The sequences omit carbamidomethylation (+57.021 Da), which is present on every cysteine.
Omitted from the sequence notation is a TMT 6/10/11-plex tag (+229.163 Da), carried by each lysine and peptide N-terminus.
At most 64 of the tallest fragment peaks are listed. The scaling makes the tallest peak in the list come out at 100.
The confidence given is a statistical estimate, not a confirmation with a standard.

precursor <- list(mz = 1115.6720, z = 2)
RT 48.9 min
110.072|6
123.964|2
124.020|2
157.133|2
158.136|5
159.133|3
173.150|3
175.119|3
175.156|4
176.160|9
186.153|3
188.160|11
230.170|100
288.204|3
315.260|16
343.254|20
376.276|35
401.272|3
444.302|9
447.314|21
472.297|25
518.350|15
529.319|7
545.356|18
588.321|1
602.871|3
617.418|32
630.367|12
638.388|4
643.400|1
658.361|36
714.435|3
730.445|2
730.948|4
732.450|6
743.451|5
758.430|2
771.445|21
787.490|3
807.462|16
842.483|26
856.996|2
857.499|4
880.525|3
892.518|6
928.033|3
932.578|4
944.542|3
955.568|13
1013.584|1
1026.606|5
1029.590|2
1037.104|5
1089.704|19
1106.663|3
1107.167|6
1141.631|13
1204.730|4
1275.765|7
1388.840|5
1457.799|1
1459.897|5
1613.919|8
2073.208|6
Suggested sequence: LEGELALADKDVAAK
Chance of being right: 99%
Other contenders: none
Mods: only the fixed ones | Formula: C91[13C]12H175N20[15N]3O30 | Calculated monoisotopic mass: 2229.3189 Da | Precursor mass error: +4.7 ppm | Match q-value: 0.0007 | Protein: AHNAK nucleoprotein 2 (Ahnak2, A0A7N9VR94) | Protein's organism: Mus musculus | Order taken from the database: none
Assignments: tag ion 230.17; b4 658.36; y1 376.28; y4 617.42; b6 842.48; b2 472.30; y2 447.31; b5 771.45; b1 343.25; y6 1089.70; b11^2 807.46; a1 315.26; y3 518.35; b7 955.57; b9 1141.63; a4 630.37; a2 444.30; b11 1613.92; y8 1275.77; b3 529.32; precursor-H2O^2 iso1 1107.17; y5 732.45; b13^2 892.52; y10 1459.90; a5 743.45; b8 1026.61; y7 1204.73; y8^2 638.39; b14^2 928.03; y7^2 602.87; y14^2 944.54; y5-H2O 714.44; precursor-H2O^2 1106.66; y10^2 730.45; b12^2 857.00; internal KDVA 643.40; internal DKD 588.32

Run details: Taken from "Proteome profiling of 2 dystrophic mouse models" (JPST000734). Species of origin: Mus musculus. Experimental condition: strain: C57BL/6 background; material: tibialis anterior muscle; health: mixed: healthy and Duchenne muscular dystrophy models; time: 16 weeks of age; multiplexed genotypes: wild type, mdx, mdx52 (3 mice each); fraction: IEF fraction 35. The proteins were cleaved with trypsin. Acquisition: HCD on Q Exactive.